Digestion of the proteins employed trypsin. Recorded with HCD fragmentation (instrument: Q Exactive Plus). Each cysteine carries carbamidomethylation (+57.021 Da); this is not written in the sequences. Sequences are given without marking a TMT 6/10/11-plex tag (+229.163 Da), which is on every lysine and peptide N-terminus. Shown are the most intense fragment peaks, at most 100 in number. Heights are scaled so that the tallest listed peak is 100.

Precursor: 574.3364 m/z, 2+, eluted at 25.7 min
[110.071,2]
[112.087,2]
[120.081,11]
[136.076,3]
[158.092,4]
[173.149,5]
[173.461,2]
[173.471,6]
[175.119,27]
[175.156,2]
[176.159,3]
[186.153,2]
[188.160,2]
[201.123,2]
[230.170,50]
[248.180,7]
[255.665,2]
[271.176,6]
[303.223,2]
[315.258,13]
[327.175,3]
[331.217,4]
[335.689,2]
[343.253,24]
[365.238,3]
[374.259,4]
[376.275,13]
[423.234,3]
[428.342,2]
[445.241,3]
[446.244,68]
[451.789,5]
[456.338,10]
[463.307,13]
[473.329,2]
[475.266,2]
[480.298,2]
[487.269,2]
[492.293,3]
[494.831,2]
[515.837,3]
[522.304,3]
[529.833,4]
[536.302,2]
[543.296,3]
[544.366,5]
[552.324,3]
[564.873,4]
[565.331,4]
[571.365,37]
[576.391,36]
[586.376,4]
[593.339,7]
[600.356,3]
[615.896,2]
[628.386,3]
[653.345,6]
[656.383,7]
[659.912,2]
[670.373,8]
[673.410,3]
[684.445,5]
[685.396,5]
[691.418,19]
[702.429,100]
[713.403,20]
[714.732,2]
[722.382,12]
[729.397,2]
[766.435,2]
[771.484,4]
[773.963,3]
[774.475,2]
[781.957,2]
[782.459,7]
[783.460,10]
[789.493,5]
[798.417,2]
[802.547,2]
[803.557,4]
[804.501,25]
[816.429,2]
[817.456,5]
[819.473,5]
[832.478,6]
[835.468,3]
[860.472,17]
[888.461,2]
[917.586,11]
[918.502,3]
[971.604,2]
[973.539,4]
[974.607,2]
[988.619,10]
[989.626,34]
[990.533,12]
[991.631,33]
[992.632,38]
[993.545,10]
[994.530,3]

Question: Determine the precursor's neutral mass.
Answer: By the relation M = (m/z − 1.00728) × 2, M is 1146.658 Da.

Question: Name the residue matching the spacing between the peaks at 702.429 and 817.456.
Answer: The spacing comes out at 115.027. That corresponds to aspartate (D), residue mass 115.027.

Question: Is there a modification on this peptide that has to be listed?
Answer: No modification to report.

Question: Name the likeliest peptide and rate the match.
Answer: TDPIGFLR (confidence 0.99)

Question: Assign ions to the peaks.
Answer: y6 (702.429); b2 (446.244); cleaved tag (230.170); y1 (175.119); b5 (713.403); b6 (860.472); imm F (120.081); b4 (656.383); a6 (832.478); y2-NH3 (271.176); y7 (817.456); y6-NH3 (685.396); precursor-H2O++ (565.331); y1-NH3 (158.092); b1 (331.217); b3 (543.296); a4 (628.386); y4 (492.293); a1 (303.223); imm R-NH3 (112.087); y4-NH3 (475.266)

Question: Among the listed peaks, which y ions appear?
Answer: y1, y4, y6 and y7.